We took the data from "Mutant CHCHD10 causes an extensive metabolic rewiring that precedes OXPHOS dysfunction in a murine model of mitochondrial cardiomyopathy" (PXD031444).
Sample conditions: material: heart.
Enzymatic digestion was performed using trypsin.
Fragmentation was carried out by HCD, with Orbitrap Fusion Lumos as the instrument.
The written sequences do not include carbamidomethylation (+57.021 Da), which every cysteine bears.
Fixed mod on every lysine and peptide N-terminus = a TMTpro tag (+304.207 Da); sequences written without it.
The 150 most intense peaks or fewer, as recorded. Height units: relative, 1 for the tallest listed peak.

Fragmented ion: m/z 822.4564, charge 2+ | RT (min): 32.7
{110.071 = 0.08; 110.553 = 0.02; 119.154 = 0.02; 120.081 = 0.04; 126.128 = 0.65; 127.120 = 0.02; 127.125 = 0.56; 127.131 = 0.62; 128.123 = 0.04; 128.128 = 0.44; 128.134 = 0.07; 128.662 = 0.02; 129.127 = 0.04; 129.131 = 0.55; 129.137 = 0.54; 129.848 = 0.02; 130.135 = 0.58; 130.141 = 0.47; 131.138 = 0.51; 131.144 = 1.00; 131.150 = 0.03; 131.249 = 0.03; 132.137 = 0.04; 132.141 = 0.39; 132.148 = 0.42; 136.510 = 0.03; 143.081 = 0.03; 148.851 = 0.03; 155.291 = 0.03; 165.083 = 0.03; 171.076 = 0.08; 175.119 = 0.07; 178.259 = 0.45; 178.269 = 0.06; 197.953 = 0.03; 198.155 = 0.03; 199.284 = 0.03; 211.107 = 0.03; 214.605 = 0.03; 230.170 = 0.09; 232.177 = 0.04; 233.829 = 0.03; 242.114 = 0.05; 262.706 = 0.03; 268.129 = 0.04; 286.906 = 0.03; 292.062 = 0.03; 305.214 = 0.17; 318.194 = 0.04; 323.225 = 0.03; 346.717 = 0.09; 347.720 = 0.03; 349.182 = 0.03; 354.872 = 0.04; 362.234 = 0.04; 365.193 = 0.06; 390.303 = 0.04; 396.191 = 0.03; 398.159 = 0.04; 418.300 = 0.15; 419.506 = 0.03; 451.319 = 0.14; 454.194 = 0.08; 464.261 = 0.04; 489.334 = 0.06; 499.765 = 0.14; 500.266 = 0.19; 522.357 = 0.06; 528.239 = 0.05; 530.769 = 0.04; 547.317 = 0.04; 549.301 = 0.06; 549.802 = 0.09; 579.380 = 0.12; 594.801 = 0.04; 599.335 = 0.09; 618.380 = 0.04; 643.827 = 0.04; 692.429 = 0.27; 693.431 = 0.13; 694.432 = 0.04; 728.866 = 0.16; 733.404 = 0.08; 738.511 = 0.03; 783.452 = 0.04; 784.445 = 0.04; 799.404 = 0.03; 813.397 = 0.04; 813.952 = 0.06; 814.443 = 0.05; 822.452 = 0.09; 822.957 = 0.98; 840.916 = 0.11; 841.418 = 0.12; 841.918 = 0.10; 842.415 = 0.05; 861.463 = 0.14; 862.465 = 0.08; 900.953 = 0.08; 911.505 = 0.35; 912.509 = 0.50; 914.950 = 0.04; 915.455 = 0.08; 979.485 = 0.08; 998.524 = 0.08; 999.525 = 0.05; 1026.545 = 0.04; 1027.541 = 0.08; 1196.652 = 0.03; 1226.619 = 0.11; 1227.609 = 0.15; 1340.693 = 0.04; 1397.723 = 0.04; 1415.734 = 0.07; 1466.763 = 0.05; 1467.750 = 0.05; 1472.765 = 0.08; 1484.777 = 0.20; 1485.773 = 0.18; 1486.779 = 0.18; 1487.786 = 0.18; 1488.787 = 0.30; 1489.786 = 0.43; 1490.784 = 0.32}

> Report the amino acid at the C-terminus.
It is arginine (R).

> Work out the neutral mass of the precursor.
From (m/z − 1.00728) × 2 we get 1642.898 Da.

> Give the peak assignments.
y1 175.119, y3 349.182, y5 547.317, y7 783.452, y9 911.505, y10 1026.545, y12 1226.619, b1 418.300, b2 489.334, b3 618.380, b4 733.404, b6 861.463, b7 998.524, b7^2 499.765, b8^2 549.301, b9 1196.652, a1 390.303, parent-NH3^2 813.952, parent^2 822.452, int. GAHV 365.193, immonium H 110.071, whole tag 305.214, tag reporter 126.128, tag reporter 127.120, tag reporter 127.125, tag reporter 127.131, tag reporter 128.123, tag reporter 128.128, tag reporter 128.134, tag reporter 129.127, tag reporter 129.131, tag reporter 129.137, tag reporter 130.135, tag reporter 130.141, tag reporter 131.138, tag reporter 131.144, tag reporter 131.150, tag reporter 132.137, tag reporter 132.141, tag reporter 132.148, b6 13C 862.465, b7 13C 999.525

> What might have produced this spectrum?
#1 LAEDGAHVVVSSR, almost certain

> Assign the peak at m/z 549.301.
The peak at m/z 549.301 comes from b8^2, that is, the first 8 residues (LAEDGAHV), charge 2+.

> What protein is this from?
Dehydrogenase/reductase SDR family member 4 (Dhrs4, Q99LB2), residues 53 to 65.

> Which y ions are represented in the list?
y1, y3, y5, y7, y9, y10 and y12.